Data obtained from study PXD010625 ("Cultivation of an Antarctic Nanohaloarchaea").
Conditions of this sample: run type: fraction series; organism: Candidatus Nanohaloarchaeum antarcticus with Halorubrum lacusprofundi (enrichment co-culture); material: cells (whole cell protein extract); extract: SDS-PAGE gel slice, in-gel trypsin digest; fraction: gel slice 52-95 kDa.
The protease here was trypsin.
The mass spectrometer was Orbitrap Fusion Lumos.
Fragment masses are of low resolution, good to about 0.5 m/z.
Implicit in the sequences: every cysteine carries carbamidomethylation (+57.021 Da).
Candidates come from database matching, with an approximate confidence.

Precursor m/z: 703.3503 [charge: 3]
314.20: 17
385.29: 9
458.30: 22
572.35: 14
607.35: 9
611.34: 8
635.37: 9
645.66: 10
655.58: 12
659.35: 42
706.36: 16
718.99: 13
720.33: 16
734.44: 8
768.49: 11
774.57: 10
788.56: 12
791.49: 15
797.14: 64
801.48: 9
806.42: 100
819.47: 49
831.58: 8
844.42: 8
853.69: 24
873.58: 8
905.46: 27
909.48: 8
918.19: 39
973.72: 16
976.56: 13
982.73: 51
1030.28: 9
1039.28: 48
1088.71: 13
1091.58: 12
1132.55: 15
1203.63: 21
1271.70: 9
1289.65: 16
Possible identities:
- IALFCDVPTDAVFSNPDVK - 0.99
Modifications: only the fixed ones | Chemical formula: C95H146N22O30S | Monoisotopic mass: 2107.0296 Da | Precursor mass error: -0.2 ppm | Matched intensity: 46% | Bond coverage: 9 of 18 | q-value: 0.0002
Ions assigned: y7 (806.42), b7 (819.47), y6 (659.35), y8 (905.46), y4 (458.30), b11 (1203.63), b6 (720.33), y12 (1289.65), b10 (1132.55), y5 (572.35), y9 (976.56), y10 (1091.58), y12(2+) (645.66), y12-18 (1271.70), b7-18 (801.48)